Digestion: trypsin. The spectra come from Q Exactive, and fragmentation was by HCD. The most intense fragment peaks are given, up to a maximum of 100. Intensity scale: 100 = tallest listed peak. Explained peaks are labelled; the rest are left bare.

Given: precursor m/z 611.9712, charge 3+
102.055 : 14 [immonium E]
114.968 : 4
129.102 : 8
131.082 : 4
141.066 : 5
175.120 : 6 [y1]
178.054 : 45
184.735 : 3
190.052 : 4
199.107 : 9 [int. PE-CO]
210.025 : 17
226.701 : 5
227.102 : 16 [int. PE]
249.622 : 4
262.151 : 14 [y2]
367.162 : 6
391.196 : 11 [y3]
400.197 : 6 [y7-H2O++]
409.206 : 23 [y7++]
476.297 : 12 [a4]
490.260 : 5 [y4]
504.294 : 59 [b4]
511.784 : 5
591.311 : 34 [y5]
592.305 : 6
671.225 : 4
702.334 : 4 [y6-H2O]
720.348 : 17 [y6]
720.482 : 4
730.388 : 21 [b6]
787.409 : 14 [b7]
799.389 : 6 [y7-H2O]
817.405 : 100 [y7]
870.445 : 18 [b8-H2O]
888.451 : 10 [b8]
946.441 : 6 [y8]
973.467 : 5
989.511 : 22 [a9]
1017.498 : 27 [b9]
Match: RYALPEGTEPETVESR
ID confidence: 99%
Mods: none; Chemical formula: C78H124N22O29; Precursor mass error: +0.7 ppm; Explained intensity: 78%; Cleavages seen: 11 of 15; Measured neutral mass: 1832.892 Da; Stretches of unproven order: R1-L4, P5-E6